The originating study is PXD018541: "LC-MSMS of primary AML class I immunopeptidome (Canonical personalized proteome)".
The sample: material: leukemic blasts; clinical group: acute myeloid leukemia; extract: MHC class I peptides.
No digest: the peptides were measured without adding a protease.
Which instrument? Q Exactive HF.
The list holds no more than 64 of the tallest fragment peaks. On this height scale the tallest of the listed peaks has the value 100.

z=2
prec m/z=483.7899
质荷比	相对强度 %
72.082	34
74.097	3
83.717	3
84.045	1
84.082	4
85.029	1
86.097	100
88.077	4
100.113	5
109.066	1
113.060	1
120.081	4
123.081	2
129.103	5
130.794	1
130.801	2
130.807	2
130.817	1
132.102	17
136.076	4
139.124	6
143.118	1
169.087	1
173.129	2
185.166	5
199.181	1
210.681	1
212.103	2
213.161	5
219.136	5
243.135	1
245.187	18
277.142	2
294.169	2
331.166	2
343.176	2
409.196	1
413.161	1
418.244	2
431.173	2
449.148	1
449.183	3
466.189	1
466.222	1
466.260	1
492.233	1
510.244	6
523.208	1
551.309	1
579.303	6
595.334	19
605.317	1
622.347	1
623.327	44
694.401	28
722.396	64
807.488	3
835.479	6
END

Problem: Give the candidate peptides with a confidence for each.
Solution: HRDTIVLL
Estimated confidence: 0.99

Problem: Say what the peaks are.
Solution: 86.097 (imm(L/I)) | 722.396 (b6) | 623.327 (b5) | 72.082 (imm(V)) | 694.401 (a6) | 595.334 (a5) | 245.187 (y2) | 132.102 (y1) | 510.244 (b4) | 835.479 (b7) | 185.166 (IV-CO internal) | 213.161 (IV internal) | 807.488 (a7) | 418.244 (b7(2+)) | 277.142 (b2-NH3) | 294.169 (b2) | 409.196 (b3) | 492.233 (b4-H2O) | 605.317 (b5-H2O)

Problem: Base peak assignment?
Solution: Assignment for m/z 86.097: imm(L/I), i.e. the immonium ion of leucine or isoleucine.